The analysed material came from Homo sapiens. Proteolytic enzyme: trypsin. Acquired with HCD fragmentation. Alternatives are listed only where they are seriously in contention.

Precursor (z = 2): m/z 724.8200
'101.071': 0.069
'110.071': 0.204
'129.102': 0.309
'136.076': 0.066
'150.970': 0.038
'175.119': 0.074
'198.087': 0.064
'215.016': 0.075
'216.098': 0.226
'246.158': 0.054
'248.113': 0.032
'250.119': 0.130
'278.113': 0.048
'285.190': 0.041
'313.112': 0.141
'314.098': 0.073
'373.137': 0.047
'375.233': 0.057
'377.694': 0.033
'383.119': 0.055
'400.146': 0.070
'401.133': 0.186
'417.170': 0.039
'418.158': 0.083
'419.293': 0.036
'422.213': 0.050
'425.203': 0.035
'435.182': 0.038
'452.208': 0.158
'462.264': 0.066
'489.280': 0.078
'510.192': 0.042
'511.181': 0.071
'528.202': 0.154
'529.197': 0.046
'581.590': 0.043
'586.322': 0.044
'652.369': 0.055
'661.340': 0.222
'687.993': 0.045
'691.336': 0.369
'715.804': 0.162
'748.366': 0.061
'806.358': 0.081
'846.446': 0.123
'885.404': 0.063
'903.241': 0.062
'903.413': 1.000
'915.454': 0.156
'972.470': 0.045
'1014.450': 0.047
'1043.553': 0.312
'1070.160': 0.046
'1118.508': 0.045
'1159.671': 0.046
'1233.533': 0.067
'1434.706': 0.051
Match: QSDSQPN(deam)SDNLSR
How sure: 99%
Also possible: n/a
Chemical formula: C55H89N19O27
Theoretical neutral mass: 1447.6175 Da
Error: +5.5 ppm
Cleavages seen: 9 of 12
From protein: Pleckstrin homology domain-containing family A member 1 (PLEKHA1, Q9HB21)
Location: 118-130
Precursor neutral mass: 1447.625 Da
Residues whose order the peaks leave open: Q1-S2, S8-D9, L11-S12
Assigned peaks: 175.119 = y1 | 375.233 = y3 | 489.280 = y4 | 691.336 = y6 | 806.358 = y7 | 903.413 = y8 | 452.208 = y8 2+ | 1118.508 = y10 | 1233.533 = y11 | 216.098 = b2 | 418.158 = b4 | 885.404 = y8-H2O | 1014.450 = y9-NH3 | 198.087 = b2-H2O | 313.112 = b3-H2O | 314.098 = b3-NH3 | 400.146 = b4-H2O | 401.133 = b4-NH3 | 528.202 = b5-H2O | 529.197 = b5-NH3 | 101.071 = a1 | 715.804 = prec-H2O 2+